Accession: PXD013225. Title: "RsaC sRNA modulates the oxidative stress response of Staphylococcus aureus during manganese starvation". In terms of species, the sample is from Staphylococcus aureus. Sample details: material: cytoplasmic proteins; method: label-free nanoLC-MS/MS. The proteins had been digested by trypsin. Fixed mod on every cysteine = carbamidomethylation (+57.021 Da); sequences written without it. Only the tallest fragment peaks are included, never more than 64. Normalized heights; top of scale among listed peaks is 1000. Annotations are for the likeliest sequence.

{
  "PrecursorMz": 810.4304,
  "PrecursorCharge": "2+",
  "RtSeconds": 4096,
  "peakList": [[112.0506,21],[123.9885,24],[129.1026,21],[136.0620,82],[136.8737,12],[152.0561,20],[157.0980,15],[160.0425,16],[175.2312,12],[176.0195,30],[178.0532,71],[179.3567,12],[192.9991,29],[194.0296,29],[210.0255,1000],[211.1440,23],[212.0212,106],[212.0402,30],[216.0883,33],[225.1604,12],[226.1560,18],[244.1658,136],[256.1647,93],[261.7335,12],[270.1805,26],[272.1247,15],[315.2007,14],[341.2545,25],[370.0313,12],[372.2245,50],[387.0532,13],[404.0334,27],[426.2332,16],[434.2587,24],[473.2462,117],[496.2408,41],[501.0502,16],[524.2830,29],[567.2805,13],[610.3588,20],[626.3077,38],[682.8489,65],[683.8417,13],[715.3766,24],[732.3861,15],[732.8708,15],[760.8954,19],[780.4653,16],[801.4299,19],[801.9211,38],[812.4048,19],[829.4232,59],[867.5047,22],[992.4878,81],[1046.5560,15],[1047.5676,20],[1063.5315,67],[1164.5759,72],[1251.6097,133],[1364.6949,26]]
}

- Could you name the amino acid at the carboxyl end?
  Residue: arginine (R).

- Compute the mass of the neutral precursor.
  1618.846 Da, the result of (m/z minus 1.00728) times 2.

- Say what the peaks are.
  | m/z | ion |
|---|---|
| 473.25 | y(4) |
| 715.38 | y(6) |
| 829.42 | y(7) |
| 992.49 | y(8) |
| 1063.53 | y(9) |
| 1164.58 | y(10) |
| 1251.61 | y(11) |
| 626.31 | y(11)++ |
| 1364.69 | y(12) |
| 682.85 | y(12)++ |
| 732.39 | y(13)++ |
| 760.90 | y(14)++ |
| 157.10 | b(2) |
| 256.16 | b(3) |
| 812.40 | y(7)-NH3 |
| 610.36 | b(7)-H2O |
| 129.10 | a(2) |
| 801.43 | parent-H2O++ |
| 801.92 | parent-NH3++ |
| 270.18 | GVL internal |

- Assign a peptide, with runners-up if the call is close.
  #1 VGVLSTAYNNKPNSR (0.99)

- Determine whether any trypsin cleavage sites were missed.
  None present.

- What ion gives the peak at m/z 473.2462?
  That peak, m/z 473.2462, is y(4): the last 4 residues (PNSR), charge 1+.

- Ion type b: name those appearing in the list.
  b2 and b3.